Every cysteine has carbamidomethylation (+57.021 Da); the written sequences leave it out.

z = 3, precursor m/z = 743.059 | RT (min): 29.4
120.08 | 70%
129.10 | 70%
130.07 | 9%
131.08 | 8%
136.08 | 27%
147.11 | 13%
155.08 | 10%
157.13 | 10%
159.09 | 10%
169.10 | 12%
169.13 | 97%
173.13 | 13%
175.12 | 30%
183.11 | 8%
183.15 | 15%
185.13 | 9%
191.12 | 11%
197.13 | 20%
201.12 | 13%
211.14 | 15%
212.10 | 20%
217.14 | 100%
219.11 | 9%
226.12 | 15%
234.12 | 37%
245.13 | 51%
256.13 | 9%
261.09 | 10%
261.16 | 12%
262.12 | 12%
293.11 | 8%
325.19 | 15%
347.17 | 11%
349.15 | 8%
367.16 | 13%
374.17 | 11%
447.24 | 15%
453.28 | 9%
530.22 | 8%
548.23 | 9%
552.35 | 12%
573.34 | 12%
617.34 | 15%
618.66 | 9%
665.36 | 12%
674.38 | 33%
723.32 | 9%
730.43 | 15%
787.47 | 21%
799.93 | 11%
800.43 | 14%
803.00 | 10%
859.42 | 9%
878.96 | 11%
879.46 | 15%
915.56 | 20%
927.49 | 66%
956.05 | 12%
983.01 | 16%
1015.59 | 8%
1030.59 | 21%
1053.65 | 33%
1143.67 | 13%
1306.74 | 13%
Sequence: LMEPGTYEYLDKITGELVR [0.90]
Modifications: none
Elemental formula: C100H159N23O32S
Calculated mass: 2226.1242 Da
From protein: Glutamate-1-semialdehyde 2,1-aminomutase, chloroplastic (LOC100845106, I1I8X4)
Location: 362-380
Species: Brachypodium distachyon
Measured neutral mass: 2226.155 Da
Order not fixed by the main ion series: L1-M2, G5-T6, Y7-E8, G15-V18
Fragment assignments: 217.14 a2, 927.49 y16 2+, 245.13 b2, 674.38 y6, 175.12 y1, 136.08 imm Y, 787.47 y7, 1030.59 y9, 915.56 y8, 983.01 y17-H2O 2+, 879.46 y15 2+ 13C, 800.43 y13 2+ 13C, 1143.67 y10, 1306.74 y11, 573.34 y5, 878.96 y15 2+, 374.17 b3, 799.93 y13 2+, 548.23 int. PGTYE, 256.13 int. PGT, 618.66 y16 3+
Apparently also in the isolation window: NFM[Oxidation]TLPNIKVPLILGIWGGK, charge 3, m/z 743.10; its peaks: 147.11 y1, 261.16 y3, 262.12 b2, 447.24 y4, 617.34 y6, 730.43 y7, 1053.65 y10

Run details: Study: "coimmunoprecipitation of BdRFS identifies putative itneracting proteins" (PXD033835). The sample was taken from Brachypodium distachyon. Conditions of this sample: material: leaf; health: healthy; extract: co-immunoprecipitation eluate, in-gel trypsin digest. The digest was prepared with trypsin. The instrument in this experiment was Q Exactive HF; ions were fragmented by HCD.